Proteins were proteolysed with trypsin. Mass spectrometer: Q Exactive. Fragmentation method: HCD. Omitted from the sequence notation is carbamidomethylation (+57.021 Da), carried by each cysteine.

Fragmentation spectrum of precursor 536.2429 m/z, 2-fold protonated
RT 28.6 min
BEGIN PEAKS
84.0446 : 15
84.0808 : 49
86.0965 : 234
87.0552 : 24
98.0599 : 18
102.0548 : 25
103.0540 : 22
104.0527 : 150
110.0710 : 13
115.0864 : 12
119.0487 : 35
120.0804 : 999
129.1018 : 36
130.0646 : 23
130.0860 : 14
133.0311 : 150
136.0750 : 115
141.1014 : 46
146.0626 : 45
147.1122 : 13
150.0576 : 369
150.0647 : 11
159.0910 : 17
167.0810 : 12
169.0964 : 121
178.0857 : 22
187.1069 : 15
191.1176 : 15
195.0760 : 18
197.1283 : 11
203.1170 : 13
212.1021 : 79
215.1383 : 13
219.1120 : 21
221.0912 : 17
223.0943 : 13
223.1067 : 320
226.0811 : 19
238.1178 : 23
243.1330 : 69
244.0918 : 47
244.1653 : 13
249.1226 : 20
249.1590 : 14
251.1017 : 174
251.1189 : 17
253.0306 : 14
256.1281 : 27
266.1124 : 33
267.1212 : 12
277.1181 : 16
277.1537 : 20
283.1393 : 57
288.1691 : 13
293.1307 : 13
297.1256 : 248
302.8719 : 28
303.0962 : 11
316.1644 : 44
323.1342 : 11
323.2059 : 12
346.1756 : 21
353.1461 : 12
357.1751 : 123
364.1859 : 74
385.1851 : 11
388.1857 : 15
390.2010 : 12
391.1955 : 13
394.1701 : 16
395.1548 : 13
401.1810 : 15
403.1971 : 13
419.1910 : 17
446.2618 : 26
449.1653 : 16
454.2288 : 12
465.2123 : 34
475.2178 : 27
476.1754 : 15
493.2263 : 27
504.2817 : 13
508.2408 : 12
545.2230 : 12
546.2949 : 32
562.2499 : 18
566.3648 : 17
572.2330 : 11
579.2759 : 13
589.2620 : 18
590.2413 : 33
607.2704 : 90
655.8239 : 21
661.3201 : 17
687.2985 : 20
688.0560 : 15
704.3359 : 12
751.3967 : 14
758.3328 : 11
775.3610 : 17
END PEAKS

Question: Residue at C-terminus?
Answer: Residue: methionine (M).

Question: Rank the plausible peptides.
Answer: {"SYLENPAFM": "99%"}

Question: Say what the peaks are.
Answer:
F immonium 120.0804
y1 150.0576
a2 223.1067
y2 297.1256
L/I immonium 86.0965
b2 251.1017
M immonium 104.0527
internal LEN 357.1751
internal PA 169.0964
Y immonium 136.0750
b5 607.2704
internal NP 212.1021
b3 364.1859
internal LE 243.1330
internal NPA 283.1393
internal EN 244.0918
internal PA-28 141.1014
internal PAF 316.1644
y4 465.2123
b5-17 590.2413
b4 493.2263
b4-18 475.2178
E immonium 102.0548
N immonium 87.0552
internal AF 219.1120
b3-18 346.1756
b6-17 687.2985
internal YL 277.1537
internal EN-18 226.0811
b5-18 589.2620
b7 775.3610
E-18 immonium 84.0446
internal AF-28 191.1176
internal YL-28 249.1590
internal LE-28 215.1383
a5 579.2759
internal LENP 454.2288
b7-17 758.3328